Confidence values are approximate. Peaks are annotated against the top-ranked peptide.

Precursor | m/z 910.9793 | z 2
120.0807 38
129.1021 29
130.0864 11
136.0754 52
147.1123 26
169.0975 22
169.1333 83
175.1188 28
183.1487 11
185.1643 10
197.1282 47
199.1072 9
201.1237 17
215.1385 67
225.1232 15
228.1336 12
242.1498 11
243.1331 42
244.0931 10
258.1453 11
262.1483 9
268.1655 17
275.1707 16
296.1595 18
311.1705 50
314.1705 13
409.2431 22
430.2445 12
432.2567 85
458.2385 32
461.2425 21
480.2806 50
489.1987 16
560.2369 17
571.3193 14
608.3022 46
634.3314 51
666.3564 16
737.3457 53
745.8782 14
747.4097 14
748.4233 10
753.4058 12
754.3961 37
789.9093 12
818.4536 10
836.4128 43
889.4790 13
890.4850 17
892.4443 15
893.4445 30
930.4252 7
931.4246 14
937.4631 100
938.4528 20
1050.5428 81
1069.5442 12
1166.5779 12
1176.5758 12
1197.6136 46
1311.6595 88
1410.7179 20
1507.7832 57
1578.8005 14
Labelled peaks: y1 = 147.1123 | y2 = 275.1707 | y5 = 608.3022 | y6 = 737.3457 | y7 = 836.4128 | y8 = 937.4631 | y9 = 1050.5428 | y10 = 1197.6136 | y11 = 1311.6595 | y12 = 1410.7179 | y13 = 1507.7832 | y13^2+ = 754.3961 | y14 = 1578.8005 | y14^2+ = 789.9093 | b2 = 243.1331 | b3 = 314.1705 | y1-H2O = 129.1021 | y1-NH3 = 130.0864 | y2-NH3 = 258.1453 | y13-NH3^2+ = 745.8782 | b2-H2O = 225.1232 | b3-H2O = 296.1595 | a2 = 215.1385 | AP internal = 169.0975 | PV-CO internal = 169.1333 | PV internal = 197.1282 | TV internal = 201.1237 | APV internal = 268.1655 | PVN internal = 311.1705 | PVNF internal = 458.2385 | PVNFL internal = 571.3193 | immonium F = 120.0807
Interpretation: EIAPVNFLTVEFGEQK
Match confidence: confident, 99%
PTMs: none
Monoisotopic mass: 1819.9356 Da
Share of listed intensity explained: 65%
Backbone bonds with an ion: 12 of 15

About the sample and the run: Enzymatic digestion was performed using trypsin. Fragmentation mode: HCD.